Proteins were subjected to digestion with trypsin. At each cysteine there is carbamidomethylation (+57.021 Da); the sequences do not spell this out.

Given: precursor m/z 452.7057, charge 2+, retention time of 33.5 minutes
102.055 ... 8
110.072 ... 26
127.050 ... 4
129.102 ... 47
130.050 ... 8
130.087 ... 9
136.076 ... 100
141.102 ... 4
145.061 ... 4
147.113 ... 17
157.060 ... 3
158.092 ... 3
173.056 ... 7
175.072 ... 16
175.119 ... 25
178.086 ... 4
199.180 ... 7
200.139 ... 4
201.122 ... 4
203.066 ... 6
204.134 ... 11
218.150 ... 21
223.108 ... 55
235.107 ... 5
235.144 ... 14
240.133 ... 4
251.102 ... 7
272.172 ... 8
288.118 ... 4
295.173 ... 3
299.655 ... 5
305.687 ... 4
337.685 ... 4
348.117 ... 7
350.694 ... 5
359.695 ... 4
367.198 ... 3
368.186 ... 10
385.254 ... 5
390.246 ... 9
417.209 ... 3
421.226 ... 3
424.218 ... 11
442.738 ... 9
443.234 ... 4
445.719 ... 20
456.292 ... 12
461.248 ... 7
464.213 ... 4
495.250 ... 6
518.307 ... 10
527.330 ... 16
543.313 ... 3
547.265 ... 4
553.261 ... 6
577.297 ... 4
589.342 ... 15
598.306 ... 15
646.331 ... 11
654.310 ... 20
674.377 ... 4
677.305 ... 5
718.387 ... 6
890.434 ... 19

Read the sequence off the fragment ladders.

The neutral mass of the precursor (m/z 452.7057, 2+) is 903.397 Da.

We read the y series from the C-terminus, starting from water plus a proton (19.018):
y1 147.113: +128.095 = K
y2 204.134: +57.021 = G
y3 367.198: +163.064 = Y
y4 424.218: +57.020 = G
y5 553.261: +129.043 = E
y6 654.310: +101.049 = T
Gap from the last y ion to MH+: 250.09 = a gap, perhaps S + Y

What the steps support is [250.09]TEGYGK; they leave the rest open.

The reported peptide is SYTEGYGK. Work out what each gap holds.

Gap 250.09 -> SY (250.095)
Whole peptide: calculated 903.397 Da, measured 903.397.

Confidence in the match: 99%
Peak annotations: 136.08 (imm. Y); 223.11 (a2); 129.10 (y1-18); 654.31 (y6); 147.11 (y1); 424.22 (y4); 204.13 (y2); 130.09 (y1-17); 102.06 (imm. E); 251.10 (b2); 553.26 (y5); 288.12 (int. TEG); 367.20 (y3)